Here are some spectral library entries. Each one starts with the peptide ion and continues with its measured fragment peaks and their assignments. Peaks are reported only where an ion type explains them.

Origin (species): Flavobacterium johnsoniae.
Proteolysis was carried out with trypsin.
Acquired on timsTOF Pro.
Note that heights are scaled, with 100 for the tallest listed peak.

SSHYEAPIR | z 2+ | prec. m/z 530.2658
368.228	4	y3-NH3
385.261	13	y3
430.167	6	internal HYE
475.191	5	b4
486.745	6	y8^2+
585.334	11	y5
748.400	100	y6
885.451	27	y7
Match confidence: near certain, 99%

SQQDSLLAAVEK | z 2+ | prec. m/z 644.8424
276.157	10	y2
446.262	33	y4
459.178	29	b4
517.302	42	y5
630.382	80	y6
641.290	16	b6-H2O
642.280	18	b6-NH3
659.302	26	b6
825.406	12	b8-H2O
830.503	10	y8
914.453	10	b9
945.524	100	y9
1056.562	23	y10-NH3
1073.584	57	y10
1074.594	73	y10 isotope
Match confidence: near certain, 99%

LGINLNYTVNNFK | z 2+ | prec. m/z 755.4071
228.134	10	internal IN
294.180	8	y2
398.237	29	b4
408.221	11	y3
491.252	5	y8-H2O^2+
493.313	7	b5-H2O
494.306	7	b5-NH3
505.236	33	y4-NH3
511.328	31	b5
522.273	10	y4
605.290	4	y10-NH3^2+
608.344	14	b6-NH3
613.815	11	y10^2+
621.337	23	y5
670.360	12	y11^2+
722.383	41	y6
746.401	6	precursor-H2O^2+
746.894	14	precursor-NH3^2+
771.396	5	b7-NH3
788.426	8	b7
885.443	25	y7
982.450	6	y8-NH3
999.492	100	y8
1112.580	31	y9
1209.577	4	y10-NH3
1226.623	16	y10
1509.805	85	precursor
Match confidence: near certain, 99%

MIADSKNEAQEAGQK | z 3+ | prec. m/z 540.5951
217.141	15	a2
332.194	4	y3
386.206	5	y4-NH3
400.185	5	internal AQEA
402.196	5	internal ADSK
403.230	27	y4
532.265	23	y5
543.258	6	y10-NH3^2+
586.780	4	y11-NH3^2+
595.292	26	y11^2+
635.791	4	b12-H2O^2+
660.340	10	y6
679.314	15	y13-H2O^2+
688.327	100	y13^2+
731.370	29	y7
736.358	8	y14-NH3^2+
842.398	4	y8-H2O
860.411	31	y8
974.452	49	y9
1304.607	66	y12
1358.625	46	y13-NH3
1488.729	79	y14
Match confidence: near certain, 99%